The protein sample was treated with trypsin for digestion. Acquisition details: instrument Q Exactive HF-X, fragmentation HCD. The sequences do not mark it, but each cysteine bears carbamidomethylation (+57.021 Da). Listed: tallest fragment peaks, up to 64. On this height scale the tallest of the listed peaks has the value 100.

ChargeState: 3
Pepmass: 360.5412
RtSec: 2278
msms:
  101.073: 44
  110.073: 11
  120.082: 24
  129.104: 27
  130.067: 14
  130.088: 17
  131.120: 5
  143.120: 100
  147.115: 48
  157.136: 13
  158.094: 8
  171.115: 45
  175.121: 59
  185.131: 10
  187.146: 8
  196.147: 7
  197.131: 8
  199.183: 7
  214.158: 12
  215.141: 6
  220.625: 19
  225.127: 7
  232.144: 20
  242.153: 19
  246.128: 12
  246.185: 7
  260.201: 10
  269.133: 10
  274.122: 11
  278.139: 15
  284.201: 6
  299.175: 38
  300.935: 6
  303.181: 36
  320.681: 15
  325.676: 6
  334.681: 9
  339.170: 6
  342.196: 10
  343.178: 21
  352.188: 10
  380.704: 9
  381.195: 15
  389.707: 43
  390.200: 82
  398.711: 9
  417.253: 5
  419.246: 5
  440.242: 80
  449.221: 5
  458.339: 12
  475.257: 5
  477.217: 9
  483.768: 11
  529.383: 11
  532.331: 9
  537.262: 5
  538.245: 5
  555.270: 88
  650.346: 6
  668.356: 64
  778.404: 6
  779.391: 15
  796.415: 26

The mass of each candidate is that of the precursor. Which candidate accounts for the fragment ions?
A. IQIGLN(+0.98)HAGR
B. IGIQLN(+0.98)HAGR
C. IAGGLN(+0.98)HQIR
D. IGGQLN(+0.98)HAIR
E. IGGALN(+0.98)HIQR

Choice B, IGIQLN(+0.98)HAGR. b and y ions matched in the spectrum: 11 for A, 14 for B, 7 for C, 3 for D and 7 for E.

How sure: 0.99
Peak annotations: 101.073 = imm Q, 110.073 = imm H, 143.120 = a2, 158.094 = y1-NH3, 171.115 = b2, 175.121 = y1, 214.158 = internal-IQ-CO, 220.625 = y4^2, 232.144 = y2, 242.153 = internal-IQ, 278.139 = y5^2, 284.201 = b3, 299.175 = internal-GIQ, 303.181 = y3, 334.681 = y6^2, 380.704 = b7-NH3^2, 390.200 = y7-NH3^2, 398.711 = y7^2, 440.242 = y4, 475.257 = y9-NH3^2, 483.768 = y9^2, 538.245 = y5-NH3, 555.270 = y5, 668.356 = y6, 779.391 = y7-NH3, 796.415 = y7